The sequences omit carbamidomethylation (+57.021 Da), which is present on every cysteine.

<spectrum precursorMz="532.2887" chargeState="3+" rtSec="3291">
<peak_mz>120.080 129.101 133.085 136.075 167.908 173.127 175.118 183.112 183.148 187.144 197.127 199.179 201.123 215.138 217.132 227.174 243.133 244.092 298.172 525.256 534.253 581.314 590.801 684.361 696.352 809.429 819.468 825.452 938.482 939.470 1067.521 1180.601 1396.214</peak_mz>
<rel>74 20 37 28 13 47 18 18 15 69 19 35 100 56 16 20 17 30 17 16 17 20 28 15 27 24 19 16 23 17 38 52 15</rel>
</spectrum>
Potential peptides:
#1 VTTILEEIDFMKR | confident
PTMs: none
Monoisotopic mass: 1593.8436 Da
Precursor error: +0.4 ppm
Share of listed intensity explained: 74%
Backbone bonds with an ion: 8 of 12
Organism: Caenorhabditis elegans
Order taken from the database: V1-T2, T3-I4, F10-K12
What each peak is: imm(F) at 120.080, a2 at 173.127, y1 at 175.118, b2-H2O at 183.112, int(TI-CO) at 187.144, int(TI-H2O) at 197.127, int(IL-CO) at 199.179, b2 at 201.123, int(TI) at 215.138, int(IL) at 227.174, int(LE) at 243.133, y8-H2O 2+ at 525.256, y8 2+ at 534.253, y4 at 581.314, y9 2+ at 590.801, y5 at 696.352, y6 at 809.429, y7 at 938.482, y8 at 1067.521, y9 at 1180.601

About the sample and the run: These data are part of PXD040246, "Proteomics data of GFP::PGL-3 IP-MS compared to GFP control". Sample source (organism): Caenorhabditis elegans. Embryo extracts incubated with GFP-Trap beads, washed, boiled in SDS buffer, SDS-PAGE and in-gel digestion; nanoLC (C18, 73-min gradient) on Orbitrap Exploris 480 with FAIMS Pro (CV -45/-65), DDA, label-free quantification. The proteins were cleaved with trypsin. These are HCD spectra acquired on Orbitrap Exploris 480.